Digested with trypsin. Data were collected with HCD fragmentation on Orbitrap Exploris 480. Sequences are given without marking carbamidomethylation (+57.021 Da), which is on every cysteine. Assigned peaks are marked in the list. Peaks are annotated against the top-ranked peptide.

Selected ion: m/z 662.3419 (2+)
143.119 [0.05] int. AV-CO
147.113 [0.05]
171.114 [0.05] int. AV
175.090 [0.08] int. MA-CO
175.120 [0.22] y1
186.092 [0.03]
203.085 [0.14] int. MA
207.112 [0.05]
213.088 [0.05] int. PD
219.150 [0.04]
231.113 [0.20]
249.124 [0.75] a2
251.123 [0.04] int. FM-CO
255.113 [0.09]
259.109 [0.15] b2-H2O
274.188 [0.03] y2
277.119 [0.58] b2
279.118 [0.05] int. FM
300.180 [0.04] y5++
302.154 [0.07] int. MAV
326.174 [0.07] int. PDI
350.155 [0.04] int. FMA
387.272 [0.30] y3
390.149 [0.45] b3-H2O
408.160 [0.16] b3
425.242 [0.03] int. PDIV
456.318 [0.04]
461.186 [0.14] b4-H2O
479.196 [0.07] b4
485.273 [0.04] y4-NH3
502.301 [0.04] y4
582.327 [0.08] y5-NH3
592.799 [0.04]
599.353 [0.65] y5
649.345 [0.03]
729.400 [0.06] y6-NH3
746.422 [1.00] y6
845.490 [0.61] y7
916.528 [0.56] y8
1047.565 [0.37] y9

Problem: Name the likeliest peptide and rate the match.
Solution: EFMAVFPDIVR (very strong)

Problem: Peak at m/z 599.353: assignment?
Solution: That's y5 at m/z 599.353, in other words the last 5 residues (PDIVR), charge 1+.